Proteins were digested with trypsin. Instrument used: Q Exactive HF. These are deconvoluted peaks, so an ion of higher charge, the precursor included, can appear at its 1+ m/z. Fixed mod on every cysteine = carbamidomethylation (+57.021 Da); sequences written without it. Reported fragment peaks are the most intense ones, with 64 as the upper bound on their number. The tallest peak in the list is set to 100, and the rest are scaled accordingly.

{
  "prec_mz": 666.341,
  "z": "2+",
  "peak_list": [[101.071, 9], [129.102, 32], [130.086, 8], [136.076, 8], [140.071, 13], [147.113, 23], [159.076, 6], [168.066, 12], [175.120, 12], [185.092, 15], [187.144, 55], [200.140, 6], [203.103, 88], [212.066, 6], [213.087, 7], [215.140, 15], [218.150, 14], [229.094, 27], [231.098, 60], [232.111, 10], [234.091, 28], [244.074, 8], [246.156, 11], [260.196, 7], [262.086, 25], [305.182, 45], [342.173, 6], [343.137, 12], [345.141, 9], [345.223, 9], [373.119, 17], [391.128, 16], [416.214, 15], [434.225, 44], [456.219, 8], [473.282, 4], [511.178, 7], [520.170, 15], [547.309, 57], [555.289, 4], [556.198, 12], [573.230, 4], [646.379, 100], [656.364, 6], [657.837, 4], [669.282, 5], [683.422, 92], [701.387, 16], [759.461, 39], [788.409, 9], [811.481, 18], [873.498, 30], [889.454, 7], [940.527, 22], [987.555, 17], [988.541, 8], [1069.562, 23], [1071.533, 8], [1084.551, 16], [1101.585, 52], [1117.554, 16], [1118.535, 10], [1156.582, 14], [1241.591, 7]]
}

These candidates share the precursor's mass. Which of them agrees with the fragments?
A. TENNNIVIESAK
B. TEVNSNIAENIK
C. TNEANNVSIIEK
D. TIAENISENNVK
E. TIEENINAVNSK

A, which is TENNNIVIESAK. Ion matches (b and y): 13 for A, 4 for B, 3 for C, 3 for D and 3 for E.

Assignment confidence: 0.99
Peaks accounted for:
  646.379 y6
  203.103 a2
  231.098 b2
  547.309 y5
  1101.585 y10
  305.182 y3
  434.225 y4
  759.461 y7
  129.102 y1-H2O
  873.498 y8
  229.094 internal NN
  147.113 y1
  987.555 y9
  416.214 y4-H2O
  218.150 y2
  343.137 internal NNN
  556.198 b5-NH3
  345.141 b3
  130.086 y1-NH3
  456.219 internal NNNI
  213.087 b2-H2O
  200.140 y2-H2O
  159.076 internal SA
  669.282 b6-NH3
  657.837 p-NH3++
  573.230 b5